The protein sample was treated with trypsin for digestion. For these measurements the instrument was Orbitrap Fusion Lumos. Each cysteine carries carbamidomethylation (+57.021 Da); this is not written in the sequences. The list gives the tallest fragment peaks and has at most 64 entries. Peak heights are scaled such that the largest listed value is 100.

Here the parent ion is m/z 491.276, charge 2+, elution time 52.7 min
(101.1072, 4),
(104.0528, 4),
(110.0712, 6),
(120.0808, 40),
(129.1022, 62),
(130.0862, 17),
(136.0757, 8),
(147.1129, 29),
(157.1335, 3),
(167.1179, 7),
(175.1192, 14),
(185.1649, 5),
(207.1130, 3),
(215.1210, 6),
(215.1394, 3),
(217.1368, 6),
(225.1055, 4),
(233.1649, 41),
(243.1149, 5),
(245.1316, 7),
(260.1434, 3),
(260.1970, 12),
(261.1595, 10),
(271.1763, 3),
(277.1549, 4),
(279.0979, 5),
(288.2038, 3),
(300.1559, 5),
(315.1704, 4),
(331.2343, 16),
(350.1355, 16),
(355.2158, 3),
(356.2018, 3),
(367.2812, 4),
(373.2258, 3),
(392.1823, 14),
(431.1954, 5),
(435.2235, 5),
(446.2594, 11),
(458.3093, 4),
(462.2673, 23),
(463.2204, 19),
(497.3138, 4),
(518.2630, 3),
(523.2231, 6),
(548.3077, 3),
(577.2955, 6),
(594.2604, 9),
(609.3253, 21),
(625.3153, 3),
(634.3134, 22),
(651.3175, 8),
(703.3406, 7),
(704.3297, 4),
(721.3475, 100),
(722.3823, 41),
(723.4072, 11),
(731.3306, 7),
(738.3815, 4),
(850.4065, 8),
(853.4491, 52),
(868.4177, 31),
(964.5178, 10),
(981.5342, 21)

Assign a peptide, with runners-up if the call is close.
KMLYDALK
ID confidence: 99%

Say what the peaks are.
147.1129 (y1), 260.1970 (y2), 331.2343 (y3), 446.2594 (y4), 609.3253 (y5), 853.4491 (y7), 260.1434 (b2), 373.2258 (b3), 651.3175 (b5), 129.1022 (y1-H2O), 130.0862 (y1-NH3), 215.1210 (y4-NH3^2), 243.1149 (b2-NH3), 355.2158 (b3-H2O), 356.2018 (b3-NH3), 101.1072 (a1), 300.1559 (internal DAL), 350.1355 (internal YDA), 392.1823 (internal LYD), 463.2204 (internal LYDA), 523.2231 (internal MLYD), 104.0528 (imm M), 136.0757 (imm Y)

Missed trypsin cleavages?
It contains 1, located after K1.